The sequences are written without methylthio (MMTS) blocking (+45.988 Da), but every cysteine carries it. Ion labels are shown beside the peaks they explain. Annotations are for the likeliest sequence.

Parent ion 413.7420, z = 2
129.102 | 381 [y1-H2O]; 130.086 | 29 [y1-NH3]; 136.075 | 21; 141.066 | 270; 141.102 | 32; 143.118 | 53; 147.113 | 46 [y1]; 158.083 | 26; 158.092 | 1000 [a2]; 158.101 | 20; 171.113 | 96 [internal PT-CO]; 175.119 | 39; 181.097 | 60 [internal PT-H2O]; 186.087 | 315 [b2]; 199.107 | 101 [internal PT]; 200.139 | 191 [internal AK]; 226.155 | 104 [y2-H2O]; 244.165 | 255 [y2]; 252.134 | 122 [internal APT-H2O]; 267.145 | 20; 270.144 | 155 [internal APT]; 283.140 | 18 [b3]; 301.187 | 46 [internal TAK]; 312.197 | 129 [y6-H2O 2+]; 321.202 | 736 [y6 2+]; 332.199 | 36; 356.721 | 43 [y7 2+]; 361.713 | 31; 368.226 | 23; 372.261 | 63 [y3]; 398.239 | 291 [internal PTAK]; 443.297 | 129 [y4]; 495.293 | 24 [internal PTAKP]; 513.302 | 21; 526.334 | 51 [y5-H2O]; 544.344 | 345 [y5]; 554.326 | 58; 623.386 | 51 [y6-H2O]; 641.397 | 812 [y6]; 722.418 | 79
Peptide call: NAPTAKPK [99%]
Modified residues: none
Elemental formula: C36H63N11O11
Calculated monoisotopic mass: 825.4709 Da
Error: -1.7 ppm
Matched intensity: 88%
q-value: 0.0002
Termini: one end was not made by the enzyme
Residues whose order the peaks leave open: none

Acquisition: The sample is from Marchantia polymorpha. Cleavage enzyme: trypsin. The fragmentation method was HCD, and the measurements were made on Orbitrap Exploris 480.